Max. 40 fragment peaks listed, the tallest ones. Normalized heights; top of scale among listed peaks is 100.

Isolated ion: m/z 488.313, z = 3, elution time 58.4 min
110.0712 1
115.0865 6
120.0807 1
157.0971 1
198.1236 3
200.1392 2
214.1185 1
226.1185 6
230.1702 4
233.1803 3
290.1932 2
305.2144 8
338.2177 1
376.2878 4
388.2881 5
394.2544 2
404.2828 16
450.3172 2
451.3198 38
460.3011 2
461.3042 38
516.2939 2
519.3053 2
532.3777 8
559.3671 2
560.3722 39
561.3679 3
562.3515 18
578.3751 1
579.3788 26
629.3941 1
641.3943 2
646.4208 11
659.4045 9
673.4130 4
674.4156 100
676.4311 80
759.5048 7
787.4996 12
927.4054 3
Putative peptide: [+304.2071]-AAGGLLPAGK[+304.2071] (prob. 0.90)
Modified residues: a TMTpro tag on the N-terminus and a TMTpro tag on K10
Formula: C54[13C]14H117N13[15N]4O17
Theoretical neutral mass: 1461.9164 Da
Backbone bonds with an ion: 4 of 9
From protein: Striatin-interacting protein 1 (Strip1, G3V8E2)
Matched peaks: int. PAG = 226.1185, y(3)++ = 290.1932, tag ion = 305.2144, y(1) = 451.3198, y(3)-H2O = 561.3679, y(3)-NH3 = 562.3515, y(3) = 579.3788, a(5) = 646.4208, y(4)-NH3 = 659.4045, b(5) = 674.4156, y(4) = 676.4311, a(6) = 759.5048, b(6) = 787.4996

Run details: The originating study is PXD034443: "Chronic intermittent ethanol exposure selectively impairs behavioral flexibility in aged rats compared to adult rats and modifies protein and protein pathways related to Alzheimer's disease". Organism: Rattus norvegicus. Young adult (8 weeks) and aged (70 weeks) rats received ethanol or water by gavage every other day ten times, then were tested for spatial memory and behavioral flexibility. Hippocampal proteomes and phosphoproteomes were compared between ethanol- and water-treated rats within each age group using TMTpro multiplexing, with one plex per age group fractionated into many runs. Recorded for this sample: material: hippocampus; time: aged (70 weeks old at start); tmt mix: ethanol gavage and water gavage rats; fraction: 14. Enzymatic digestion was performed using trypsin. Recorded on Q Exactive HF.